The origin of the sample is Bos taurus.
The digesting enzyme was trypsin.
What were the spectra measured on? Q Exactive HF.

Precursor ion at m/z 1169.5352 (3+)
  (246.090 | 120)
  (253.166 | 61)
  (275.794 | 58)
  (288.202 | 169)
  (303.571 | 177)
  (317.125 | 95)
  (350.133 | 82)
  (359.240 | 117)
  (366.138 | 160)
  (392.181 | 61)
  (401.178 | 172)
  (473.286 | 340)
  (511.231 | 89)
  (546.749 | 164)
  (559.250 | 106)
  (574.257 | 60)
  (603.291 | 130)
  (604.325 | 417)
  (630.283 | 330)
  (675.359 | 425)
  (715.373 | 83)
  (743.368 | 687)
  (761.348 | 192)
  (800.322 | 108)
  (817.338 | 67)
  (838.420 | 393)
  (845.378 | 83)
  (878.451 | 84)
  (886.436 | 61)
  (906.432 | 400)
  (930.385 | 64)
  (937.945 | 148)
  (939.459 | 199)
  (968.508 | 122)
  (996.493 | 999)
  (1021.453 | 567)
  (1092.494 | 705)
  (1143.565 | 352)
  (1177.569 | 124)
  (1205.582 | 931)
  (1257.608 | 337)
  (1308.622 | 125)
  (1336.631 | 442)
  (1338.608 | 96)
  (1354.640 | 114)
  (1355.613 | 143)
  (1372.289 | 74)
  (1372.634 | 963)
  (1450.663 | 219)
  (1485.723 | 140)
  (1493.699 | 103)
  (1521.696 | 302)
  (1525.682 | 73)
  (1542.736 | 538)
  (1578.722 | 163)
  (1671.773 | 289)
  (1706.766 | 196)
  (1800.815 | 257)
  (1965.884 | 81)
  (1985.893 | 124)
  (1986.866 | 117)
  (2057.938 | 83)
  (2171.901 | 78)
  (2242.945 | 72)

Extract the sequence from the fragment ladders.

Neutral mass 3505.584 Da (precursor m/z 1169.5352, 3+).

y series read C-terminus first; origin at water plus a proton (19.018):
y2 288.202: +269.184 = possibly L/I + R (order not shown)
y3 359.240: +71.038 = A
y4 473.286: +114.046 = N
y5 604.325: +131.039 = M
y6 675.359: +71.034 = A
y7 838.420: +163.061 = Y
y8 939.459: +101.039 = T
y9 996.493: +57.034 = G
y10 1143.565: +147.072 = F
y11 1257.608: +114.043 = N
y12 1372.634: +115.026 = D
y13 1485.723: +113.089 = L/I
y14 1542.736: +57.013 = G
y15 1671.773: +129.037 = E
y16 1800.815: +129.042 = E
y18 1985.893: +185.078 = possibly A + N, or G + Q (order not shown)
Taking the last y ion from MH+ leaves 1520.70 = a gap of unknown composition

Reading the b ions from the N-terminus, with a proton (1.007) as the start:
b ion 401.178: +400.171 = a gap of unknown composition
b ion 559.250: +158.072 = possibly A + S, or G + T (order not shown)
b ion 630.283: +71.033 = A
b ion 743.368: +113.085 = L/I
b ion 906.432: +163.064 = Y
b ion 1021.453: +115.021 = D
b ion 1092.494: +71.041 = A
b ion 1205.582: +113.088 = L/I
b ion 1336.631: +131.049 = M
b ion 1450.663: +114.032 = N
b ion 1521.696: +71.033 = A
b ion 1578.722: +57.026 = G
b ion 1706.766: +128.044 = Q

That gives <400.171><158.072>ALYDALMNAGQEEGLDNFGTYAMNA<269.184>; these steps do not settle the rest. L = Leu or Ile.

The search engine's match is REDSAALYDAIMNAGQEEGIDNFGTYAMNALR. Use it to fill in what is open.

- RED: calculated 400.171, observed 400.171
- SA: calculated 158.069, observed 158.072
- LR: calculated 269.185, observed 269.184
The whole peptide comes to 3505.588 Da, against 3505.584 measured.

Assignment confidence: secure
Assignments: internal MN 246.090; y2 288.202; internal MNA 317.125; internal YDA 350.133; y3 359.240; internal LYD 392.181; b3 401.178; y4 473.286; b9^2 511.231; b10^2 546.749; b5 559.250; b11^2 603.291; y5 604.325; b6 630.283; y6 675.359; a7 715.373; b7 743.368; b14^2 761.348; y7 838.420; b16-NH3^2 845.378; b8 906.432; y8 939.459; y9 996.493; b9 1021.453; b10 1092.494; y10 1143.565; b11 1205.582; y11 1257.608; a12 1308.622; b12 1336.631; y12-H2O 1354.640; y12-NH3 1355.613; y12 1372.634; b13 1450.663; y13 1485.723; a14 1493.699; b14 1521.696; y14-NH3 1525.682; y14 1542.736; b15 1578.722; y15 1671.773; b16 1706.766; y16 1800.815; y18 1985.893